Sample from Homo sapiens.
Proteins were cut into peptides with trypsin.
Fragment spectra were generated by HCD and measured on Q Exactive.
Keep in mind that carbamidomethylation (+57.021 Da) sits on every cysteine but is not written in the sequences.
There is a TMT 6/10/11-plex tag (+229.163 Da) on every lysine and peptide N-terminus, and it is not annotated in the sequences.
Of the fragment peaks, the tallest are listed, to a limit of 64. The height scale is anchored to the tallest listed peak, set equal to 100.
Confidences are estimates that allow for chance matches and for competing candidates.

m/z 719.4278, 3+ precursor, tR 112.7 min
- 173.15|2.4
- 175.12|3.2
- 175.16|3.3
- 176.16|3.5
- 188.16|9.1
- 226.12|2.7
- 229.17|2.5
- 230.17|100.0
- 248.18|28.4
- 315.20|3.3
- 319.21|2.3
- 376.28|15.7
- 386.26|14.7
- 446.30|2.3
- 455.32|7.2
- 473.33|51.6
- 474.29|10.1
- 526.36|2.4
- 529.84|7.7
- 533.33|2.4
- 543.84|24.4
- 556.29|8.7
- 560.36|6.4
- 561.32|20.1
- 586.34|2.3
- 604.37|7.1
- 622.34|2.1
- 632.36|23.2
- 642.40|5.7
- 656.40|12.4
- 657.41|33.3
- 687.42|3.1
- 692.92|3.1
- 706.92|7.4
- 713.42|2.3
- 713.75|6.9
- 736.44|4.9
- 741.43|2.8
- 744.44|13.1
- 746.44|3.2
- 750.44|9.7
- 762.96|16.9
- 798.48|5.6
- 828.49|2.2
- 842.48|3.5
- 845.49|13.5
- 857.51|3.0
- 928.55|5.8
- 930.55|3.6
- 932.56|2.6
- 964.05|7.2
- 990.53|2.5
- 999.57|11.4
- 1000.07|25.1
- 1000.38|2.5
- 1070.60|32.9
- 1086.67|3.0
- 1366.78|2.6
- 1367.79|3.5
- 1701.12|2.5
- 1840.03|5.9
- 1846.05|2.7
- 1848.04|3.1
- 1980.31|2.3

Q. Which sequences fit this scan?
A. PFSAPKPQTSPSPK
How sure: firm, 99%
Runners-up: none

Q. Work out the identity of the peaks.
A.
226.12 int PQ
230.17 intact tag
376.28 y(1)
446.30 a(2)
455.32 y(2)-18
473.33 y(2)
474.29 b(2)
526.36 int APK
533.33 a(3)
543.84 b(6)^2+
560.36 y(3)
561.32 b(3)
604.37 a(4)
632.36 b(4)
656.40 b(8)^2+
657.41 y(4)
706.92 b(9)^2+
713.42 parent-18^3+
713.75 parent-17^3+
741.43 b(10)-18^2+
744.44 y(5)
750.44 b(10)^2+
762.96 y(10)^2+
798.48 y(11)^2+
842.48 b(12)^2+
845.49 y(6)
1070.60 y(8)
1086.67 b(6)

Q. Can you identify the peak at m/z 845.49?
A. That peak, m/z 845.49, is y(6): the last 6 residues (TSPSPK), charge 1+.

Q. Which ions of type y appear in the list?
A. y1, y2, y3, y4, y5, y6, y8, y10 and y11.